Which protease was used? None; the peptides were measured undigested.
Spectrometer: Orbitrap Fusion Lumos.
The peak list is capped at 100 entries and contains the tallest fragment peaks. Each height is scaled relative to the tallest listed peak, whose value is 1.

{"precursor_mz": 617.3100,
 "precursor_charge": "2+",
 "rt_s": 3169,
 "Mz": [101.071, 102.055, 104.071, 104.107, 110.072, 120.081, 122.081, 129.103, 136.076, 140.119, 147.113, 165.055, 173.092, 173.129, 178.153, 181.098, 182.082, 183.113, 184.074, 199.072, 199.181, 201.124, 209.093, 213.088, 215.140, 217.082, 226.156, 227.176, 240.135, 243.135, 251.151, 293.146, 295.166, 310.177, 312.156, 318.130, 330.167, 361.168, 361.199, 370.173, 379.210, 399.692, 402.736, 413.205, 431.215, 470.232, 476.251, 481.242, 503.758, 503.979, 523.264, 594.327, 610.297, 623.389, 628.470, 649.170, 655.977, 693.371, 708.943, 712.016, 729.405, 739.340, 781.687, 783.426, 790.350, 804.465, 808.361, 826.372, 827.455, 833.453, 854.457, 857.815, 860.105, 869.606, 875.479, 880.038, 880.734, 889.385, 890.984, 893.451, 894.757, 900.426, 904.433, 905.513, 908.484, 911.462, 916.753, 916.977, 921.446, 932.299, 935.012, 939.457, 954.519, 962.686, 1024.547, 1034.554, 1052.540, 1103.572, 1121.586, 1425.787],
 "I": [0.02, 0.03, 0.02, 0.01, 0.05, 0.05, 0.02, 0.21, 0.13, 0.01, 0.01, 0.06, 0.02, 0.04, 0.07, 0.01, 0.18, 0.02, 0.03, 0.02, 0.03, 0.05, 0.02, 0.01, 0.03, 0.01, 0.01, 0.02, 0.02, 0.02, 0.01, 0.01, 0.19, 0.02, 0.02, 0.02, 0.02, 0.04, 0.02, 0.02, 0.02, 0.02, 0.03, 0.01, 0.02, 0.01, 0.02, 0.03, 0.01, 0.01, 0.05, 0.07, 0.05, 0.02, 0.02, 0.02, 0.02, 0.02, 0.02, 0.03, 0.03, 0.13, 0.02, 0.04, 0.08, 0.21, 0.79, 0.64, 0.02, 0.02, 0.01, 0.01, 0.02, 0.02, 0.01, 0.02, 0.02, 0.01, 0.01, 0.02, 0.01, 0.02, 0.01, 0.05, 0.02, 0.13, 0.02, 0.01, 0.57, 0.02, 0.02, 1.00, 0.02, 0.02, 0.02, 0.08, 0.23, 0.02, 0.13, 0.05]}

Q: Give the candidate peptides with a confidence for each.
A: {"HLQSGSESLLY": "firm"}

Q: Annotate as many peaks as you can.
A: imm(Q) 101.071, imm(E) 102.055, imm(H) 110.072, imm(Y) 136.076, internal SL-CO 173.129, y1 182.082, internal SL-H2O 183.113, internal SE-H2O 199.072, internal LL-CO 199.181, internal SL 201.124, internal SE 217.082, internal LL 227.176, b2 251.151, y2 295.166, internal ESL-H2O 312.156, internal ESL 330.167, b7-H2O 2+ 361.168, b3-H2O 361.199, b7 2+ 370.173, b3 379.210, b9 2+ 470.232, b5 523.264, b6 610.297, b7 739.340, b8-H2O 808.361, b8 826.372, a9 911.462, b9-H2O 921.446, b9 939.457, a10 1024.547, b10 1052.540

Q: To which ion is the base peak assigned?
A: The peak at m/z 939.457 is the ion b9, which here means the first 9 residues (HLQSGSESL), charge 1+.

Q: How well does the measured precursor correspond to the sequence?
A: theoretical_mz=617.3091; error=+1.4 ppm.

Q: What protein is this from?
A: Anaphase-promoting complex subunit 4 (ANAPC4, Q9UJX5), residues 351 to 361.

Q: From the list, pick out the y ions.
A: y1 and y2.